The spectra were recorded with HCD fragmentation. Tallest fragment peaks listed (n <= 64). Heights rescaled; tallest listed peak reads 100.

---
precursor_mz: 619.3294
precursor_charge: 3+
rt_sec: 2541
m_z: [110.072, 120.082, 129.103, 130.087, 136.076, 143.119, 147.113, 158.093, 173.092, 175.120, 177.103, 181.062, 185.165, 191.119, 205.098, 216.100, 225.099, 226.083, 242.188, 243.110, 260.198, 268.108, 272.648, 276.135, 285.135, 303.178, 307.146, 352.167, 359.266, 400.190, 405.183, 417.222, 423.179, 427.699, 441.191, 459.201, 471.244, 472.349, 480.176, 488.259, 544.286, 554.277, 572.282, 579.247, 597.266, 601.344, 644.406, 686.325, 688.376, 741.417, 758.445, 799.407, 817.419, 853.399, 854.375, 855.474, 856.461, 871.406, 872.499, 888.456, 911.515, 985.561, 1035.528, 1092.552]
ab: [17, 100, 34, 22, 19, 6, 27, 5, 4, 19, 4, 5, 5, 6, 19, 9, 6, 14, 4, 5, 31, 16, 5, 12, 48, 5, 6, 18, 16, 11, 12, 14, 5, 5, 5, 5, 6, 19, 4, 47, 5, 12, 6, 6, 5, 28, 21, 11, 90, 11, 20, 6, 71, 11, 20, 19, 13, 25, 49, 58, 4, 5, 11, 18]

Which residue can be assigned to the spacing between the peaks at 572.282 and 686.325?
gap=114.043; residue=asparagine (N); residue mass=114.043

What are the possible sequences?
FHSSINQGLNNGDLVLK (0.99)

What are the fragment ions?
{"120.082": "imm. F", "872.499": "y_8", "285.135": "b_2", "129.103": "y_1-H2O", "260.198": "y_2", "147.113": "y_1", "871.406": "b_8", "130.087": "y_1-NH3", "644.406": "y_6", "758.445": "y_7", "854.375": "b_8-NH3", "472.349": "y_4", "110.072": "imm. H", "359.266": "y_3", "554.277": "b_5-H2O", "853.399": "b_8-H2O", "686.325": "b_6", "741.417": "y_7-NH3", "572.282": "b_5", "225.099": "int(HS)", "243.110": "int(NQ)", "427.699": "b_8-NH3²⁺", "441.191": "b_4-H2O", "459.201": "b_4", "985.561": "y_9", "544.286": "a_5", "242.188": "y_2-H2O"}

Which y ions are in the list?
y1, y2, y3, y4, y6, y7, y8 and y9.

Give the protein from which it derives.
V-set and immunoglobulin domain-containing protein 8 (VSIG8, P0DPA2), residues 211 to 227.

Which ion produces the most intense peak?
That's imm. F at m/z 120.082, in other words the immonium ion of phenylalanine.